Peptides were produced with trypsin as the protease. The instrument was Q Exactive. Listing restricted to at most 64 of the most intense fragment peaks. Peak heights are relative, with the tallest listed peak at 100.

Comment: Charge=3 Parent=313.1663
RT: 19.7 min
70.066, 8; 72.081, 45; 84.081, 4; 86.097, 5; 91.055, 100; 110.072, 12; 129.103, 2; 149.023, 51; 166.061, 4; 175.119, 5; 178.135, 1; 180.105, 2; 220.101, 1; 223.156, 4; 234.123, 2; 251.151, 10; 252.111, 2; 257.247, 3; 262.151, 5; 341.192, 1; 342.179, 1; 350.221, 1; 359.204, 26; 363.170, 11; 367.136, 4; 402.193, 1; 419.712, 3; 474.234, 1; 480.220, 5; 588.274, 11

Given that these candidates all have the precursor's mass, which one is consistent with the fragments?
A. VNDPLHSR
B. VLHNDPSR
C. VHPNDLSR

Answer: B

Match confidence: very strong, 99%
Assignments: imm P (70.07) | imm V (72.08) | imm L/I (86.10) | imm H (110.07) | y1 (175.12) | y3++ (180.11) | int(LH-CO) (223.16) | int(LH) (251.15) | int(HN) (252.11) | y2 (262.15) | y3-H2O (341.19) | y3-NH3 (342.18) | b3 (350.22) | y3 (359.20) | y6++ (363.17) | int(HND) (367.14) | y7++ (419.71) | y4 (474.23) | int(LHND) (480.22) | y5 (588.27)